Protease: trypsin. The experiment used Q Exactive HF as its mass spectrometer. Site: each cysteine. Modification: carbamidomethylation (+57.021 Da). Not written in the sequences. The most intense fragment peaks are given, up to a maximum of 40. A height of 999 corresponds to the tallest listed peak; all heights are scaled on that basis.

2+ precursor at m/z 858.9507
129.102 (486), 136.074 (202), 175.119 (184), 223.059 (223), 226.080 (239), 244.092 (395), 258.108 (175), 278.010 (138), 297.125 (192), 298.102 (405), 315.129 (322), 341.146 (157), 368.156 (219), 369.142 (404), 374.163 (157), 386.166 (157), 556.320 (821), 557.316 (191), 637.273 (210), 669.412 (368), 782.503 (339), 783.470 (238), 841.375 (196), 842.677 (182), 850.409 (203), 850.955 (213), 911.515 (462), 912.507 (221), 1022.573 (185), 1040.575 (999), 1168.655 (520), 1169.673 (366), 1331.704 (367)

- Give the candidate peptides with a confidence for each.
  QDAAYKEEILPNAVR
Conf.: 0.99

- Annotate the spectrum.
  1040.58 is y9; 556.32 is y5; 1168.66 is y10; 911.52 is y8; 298.10 is b3-NH3; 369.14 is b4-NH3; 244.09 is b2; 669.41 is y6; 315.13 is b3; 226.08 is b2-H2O; 368.16 is b4-H2O; 136.07 is imm(Y); 1022.57 is y9-H2O; 175.12 is y1; 258.11 is internal DAA; 386.17 is b4

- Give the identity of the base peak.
  That's y9 at m/z 1040.575, in other words the last 9 residues (EEILPNAVR), charge 1+.

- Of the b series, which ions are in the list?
  b2, b3 and b4.